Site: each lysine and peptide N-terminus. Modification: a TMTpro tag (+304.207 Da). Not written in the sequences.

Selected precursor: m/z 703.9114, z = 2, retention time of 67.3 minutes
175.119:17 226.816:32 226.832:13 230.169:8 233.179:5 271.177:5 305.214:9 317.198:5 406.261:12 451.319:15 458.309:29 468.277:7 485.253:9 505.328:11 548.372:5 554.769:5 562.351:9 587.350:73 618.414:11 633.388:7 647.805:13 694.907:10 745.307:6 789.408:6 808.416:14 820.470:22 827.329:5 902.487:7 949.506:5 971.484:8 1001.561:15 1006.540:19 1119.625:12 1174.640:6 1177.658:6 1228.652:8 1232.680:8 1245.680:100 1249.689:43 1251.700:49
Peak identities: 587.350 is y5, 458.309 is y4, 820.470 is b5, 1006.540 is b7, 175.119 is y1, 1001.561 is y9, 406.261 is b1, 1119.625 is b8, 505.328 is b2, 618.414 is b3, 694.907 is precursor-H2O++, 305.214 is tag ion, 902.487 is y8, 789.408 is y7, 271.177 is y2-NH3, 949.506 is b6
Peptide: TVLSDEGILR (confidence 99%)
Mods: only the fixed ones; Error: -1.3 ppm; Share of listed intensity explained: 41%; Cleavages seen: 8 of 9; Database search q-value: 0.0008; Residues whose order the peaks leave open: S4-D5

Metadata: Material from Bdellovibrio bacteriovorus HD100 was analysed. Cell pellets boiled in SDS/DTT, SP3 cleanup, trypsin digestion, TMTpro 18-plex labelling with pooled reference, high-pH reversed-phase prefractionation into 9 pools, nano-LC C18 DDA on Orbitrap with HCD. Conditions of this sample: strain: HD100 and K-12 MG1655; material: cell pellet; genotype: wild type; medium: Ca/HEPES buffer. Protease for the digest: trypsin. Instrument | Orbitrap Fusion Lumos.